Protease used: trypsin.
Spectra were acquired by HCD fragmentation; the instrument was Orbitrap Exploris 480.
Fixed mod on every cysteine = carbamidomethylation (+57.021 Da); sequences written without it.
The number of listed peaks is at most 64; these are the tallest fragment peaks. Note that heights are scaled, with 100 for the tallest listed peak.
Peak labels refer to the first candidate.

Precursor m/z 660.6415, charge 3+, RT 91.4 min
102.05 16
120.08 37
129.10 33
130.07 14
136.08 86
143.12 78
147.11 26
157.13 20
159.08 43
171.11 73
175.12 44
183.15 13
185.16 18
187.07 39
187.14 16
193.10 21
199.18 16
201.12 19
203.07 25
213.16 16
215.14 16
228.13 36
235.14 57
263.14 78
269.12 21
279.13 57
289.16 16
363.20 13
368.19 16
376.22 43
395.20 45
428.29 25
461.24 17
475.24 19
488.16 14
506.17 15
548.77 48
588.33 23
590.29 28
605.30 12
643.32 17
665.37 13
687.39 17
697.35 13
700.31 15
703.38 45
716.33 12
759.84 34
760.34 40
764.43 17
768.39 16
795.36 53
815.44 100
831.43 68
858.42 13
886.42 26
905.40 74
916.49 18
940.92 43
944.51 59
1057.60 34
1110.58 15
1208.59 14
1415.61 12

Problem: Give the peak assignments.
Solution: 175.12: y1; 395.20: y3; 548.77: y8++; 716.33: y11++; 759.84: y12++; 795.36: y13++; 905.40: y15++; 940.92: y16++; 171.11: b2; 228.13: b3; 143.12: a2; 120.08: immonium F; 136.08: immonium Y; 760.34: y12++ isotope

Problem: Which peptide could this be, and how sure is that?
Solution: VAGYASYGDWRPFDGYR [0.99]
Looks chimeric with: VYLLQLETGQR, 2+, precursor 660.37. Ions: 263.14: b2; 376.22: b3; 461.24: y4; 590.29: y5; 703.38: y6; 831.43: y7; 944.51: y8; 1057.60: y9